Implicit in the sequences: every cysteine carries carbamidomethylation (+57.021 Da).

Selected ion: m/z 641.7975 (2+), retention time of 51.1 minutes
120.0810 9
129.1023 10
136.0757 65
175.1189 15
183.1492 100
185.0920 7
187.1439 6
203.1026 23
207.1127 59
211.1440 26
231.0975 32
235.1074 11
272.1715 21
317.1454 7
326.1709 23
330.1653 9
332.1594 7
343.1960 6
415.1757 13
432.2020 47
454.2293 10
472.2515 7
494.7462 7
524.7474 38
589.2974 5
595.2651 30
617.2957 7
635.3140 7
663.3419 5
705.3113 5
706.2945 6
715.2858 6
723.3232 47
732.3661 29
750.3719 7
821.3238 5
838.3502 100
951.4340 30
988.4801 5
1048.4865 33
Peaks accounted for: 136.0757 is imm Y; 175.1189 is y1; 183.1492 is int(PI-CO); 207.1127 is a2; 211.1440 is int(PI); 235.1074 is b2; 326.1709 is int(PID); 332.1594 is b3; 415.1757 is y3-NH3; 432.2020 is y3; 454.2293 is int(PIDQ); 524.7474 is y8++; 595.2651 is y4; 617.2957 is int(PIDQY); 706.2945 is y5-NH3; 723.3232 is y5; 821.3238 is y6-NH3; 838.3502 is y6; 951.4340 is y7; 1048.4865 is y8
Top hit: AYPIDQYPCR, firm, 99%
Precursor error: -0.6 ppm | Intensity explained: 76% | Bond coverage: 7 of 9

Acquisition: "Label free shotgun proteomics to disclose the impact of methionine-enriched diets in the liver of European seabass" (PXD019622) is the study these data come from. Sampled organism(s): Dicentrarchus labrax. Sample conditions: material: liver; time: 85 days of feeding. The enzyme used for digestion was trypsin. Spectra were acquired on Q Exactive.